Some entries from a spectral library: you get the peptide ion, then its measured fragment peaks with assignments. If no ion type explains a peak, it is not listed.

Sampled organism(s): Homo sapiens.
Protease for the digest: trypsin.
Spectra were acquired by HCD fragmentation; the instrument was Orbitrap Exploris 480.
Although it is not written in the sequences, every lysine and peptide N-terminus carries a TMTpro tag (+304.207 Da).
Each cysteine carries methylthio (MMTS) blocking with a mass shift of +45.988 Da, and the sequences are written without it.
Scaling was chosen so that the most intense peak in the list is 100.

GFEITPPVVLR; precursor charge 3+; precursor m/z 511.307
[120.081,41] [imm(F)]
[169.134,14] [int(PV-28)]
[175.120,23] [y1]
[195.114,10] [int(PP)]
[197.129,27] [int(PV)]
[292.200,27] [y5^2]
[305.215,24] [tag ion]
[340.726,18] [y6^2]
[362.237,25] [b1]
[387.271,12] [y3]
[393.249,12] [int(PPVV)]
[481.310,26] [a2]
[486.341,11] [y4]
[509.304,33] [b2]
[583.393,66] [y5]
[610.351,28] [a3]
[638.346,100] [b3]
[680.445,63] [y6]
[751.430,18] [b4]
[781.493,10] [y7]
How sure: very strong, 99%

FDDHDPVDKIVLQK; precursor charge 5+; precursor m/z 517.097
[110.071,55] [imm(H)]
[120.081,19] [imm(F)]
[169.134,14] [int(PV-28)]
[197.129,4] [int(PV)]
[253.093,7] [int(DH)]
[281.680,5] [y2-17^2]
[305.215,51] [tag ion]
[312.156,13] [int(DPV)]
[368.120,7] [int(DDH)]
[410.201,16] [b4^2]
[451.320,49] [y1]
[458.710,11] [b5-18^2]
[467.715,100] [b5^2]
[548.337,12] [int(DK)]
[559.963,17] [b9^3]
[561.367,3] [y2-18]
[562.351,21] [y2-17]
[565.776,5] [b7^2]
[567.310,12] [b2]
[579.378,30] [y2]
[597.659,5] [b10^3]
[623.289,22] [b8^2]
[647.406,4] [int(VDK)]
[661.421,6] [int(DKI)]
[682.337,43] [b3]
[692.463,12] [y3]
[744.458,20] [int(PVDK)]
[819.394,7] [b4]
[857.541,8] [int(PVDKI)]
[934.422,27] [b5]
How sure: very strong, 99%

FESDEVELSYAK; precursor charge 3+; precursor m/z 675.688
[120.081,11] [imm(F)]
[136.076,46] [imm(Y)]
[305.215,36] [tag ion]
[451.320,83] [y1]
[452.283,22] [b1]
[522.357,48] [y2]
[581.326,21] [b2]
[650.347,6] [b3-18]
[668.359,14] [b3]
[685.422,17] [y3]
[772.452,24] [y4]
[783.385,55] [b4]
[884.433,10] [a5]
[885.539,6] [y5]
[912.427,100] [b5]
[983.499,8] [a6]
[1011.493,17] [b6]
[1140.536,21] [b7]
How sure: very strong, 99%

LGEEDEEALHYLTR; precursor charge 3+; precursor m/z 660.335
[110.071,100] [imm(H)]
[112.087,5] [imm(R-17)]
[136.076,13] [imm(Y)]
[158.093,7] [y1-17]
[175.119,44] [y1]
[187.071,8] [int(GE)]
[227.067,9] [int(ED-18)]
[241.082,7] [int(EE-18)]
[245.077,19] [int(ED)]
[251.150,10] [int(LH)]
[259.093,7] [int(EE)]
[259.140,11] [y2-17]
[273.135,9] [int(HY-28)]
[276.167,15] [y2]
[301.130,20] [int(HY)]
[305.215,13] [tag ion]
[322.187,8] [int(ALH)]
[345.190,28] [y5^2]
[374.120,6] [int(EED)]
[389.251,26] [y3]
[390.303,7] [a1]
[414.214,12] [int(LHY)]
[418.298,37] [b1]
[475.320,30] [b2]
[535.286,5] [y4-17]
[552.314,63] [y4]
[576.366,8] [a3]
[604.362,43] [b3]
[672.347,7] [y5-17]
[689.373,57] [y5]
[705.412,5] [a4]
[733.404,22] [b4]
[802.456,23] [y6]
[848.432,54] [b5]
[873.494,27] [y7]
[949.479,5] [a6]
[977.474,20] [b6]
[1002.536,14] [y8]
[1106.517,16] [b7]
[1131.579,10] [y9]
[1177.557,10] [b8]
[1246.605,6] [y10]
[1561.717,10] [y13]
How sure: very strong, 99%